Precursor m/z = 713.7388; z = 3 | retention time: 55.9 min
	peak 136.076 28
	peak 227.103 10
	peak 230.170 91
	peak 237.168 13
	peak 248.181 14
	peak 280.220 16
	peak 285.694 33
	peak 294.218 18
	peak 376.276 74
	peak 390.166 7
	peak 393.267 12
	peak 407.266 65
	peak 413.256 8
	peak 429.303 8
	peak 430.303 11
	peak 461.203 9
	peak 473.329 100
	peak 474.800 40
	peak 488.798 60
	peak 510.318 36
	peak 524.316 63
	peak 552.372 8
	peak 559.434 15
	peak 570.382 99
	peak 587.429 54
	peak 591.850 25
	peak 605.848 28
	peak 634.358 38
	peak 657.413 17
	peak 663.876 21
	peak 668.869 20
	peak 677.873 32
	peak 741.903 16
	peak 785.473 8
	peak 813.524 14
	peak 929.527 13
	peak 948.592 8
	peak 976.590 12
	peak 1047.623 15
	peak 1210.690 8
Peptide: [+229.1629]-K[+229.1629]PEYAYGSAGSPPK[+229.1629] [high]
Modified residues: a TMT 6/10/11-plex tag on the N-terminus, a TMT 6/10/11-plex tag on K1 and a TMT 6/10/11-plex tag on K14
Formula: C90[13C]12H158N19[15N]3O27
Precursor mass error: -1.6 ppm
Explained intensity: 84%
Bond coverage: 11 of 13
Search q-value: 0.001
Species: Homo sapiens
Stretches of unproven order: P2-E3, A9-G10
Interpreted peaks:
136.076,imm(Y)
227.103,int. PE
230.170,cleaved tag
237.168,y2^2
285.694,y3^2
294.218,b1^2
376.276,y1
390.166,int. PEY
407.266,b3^2
461.203,int. PEYA
473.329,y2
488.798,b4^2
524.316,b5^2
552.372,y3-18
559.434,a1
570.382,y3
587.429,b1
605.848,b6^2
634.358,b7^2
657.413,y4
668.869,b8-18^2
677.873,b8^2
741.903,b10^2
785.473,y6
813.524,b3
929.527,y8
948.592,a4
976.590,b4
1047.623,b5
1210.690,b6

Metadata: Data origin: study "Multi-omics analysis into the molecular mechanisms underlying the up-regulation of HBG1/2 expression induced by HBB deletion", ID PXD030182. Origin (species): Homo sapiens. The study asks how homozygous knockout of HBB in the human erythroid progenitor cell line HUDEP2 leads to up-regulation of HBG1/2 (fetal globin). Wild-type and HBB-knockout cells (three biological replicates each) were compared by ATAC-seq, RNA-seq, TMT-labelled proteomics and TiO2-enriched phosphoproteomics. Recorded for this sample: strain: HUDEP2; material: cells; mixed conditions: wild type and HBB knockout. Enzymatic digestion was performed using trypsin. Measured on LTQ Orbitrap (HCD).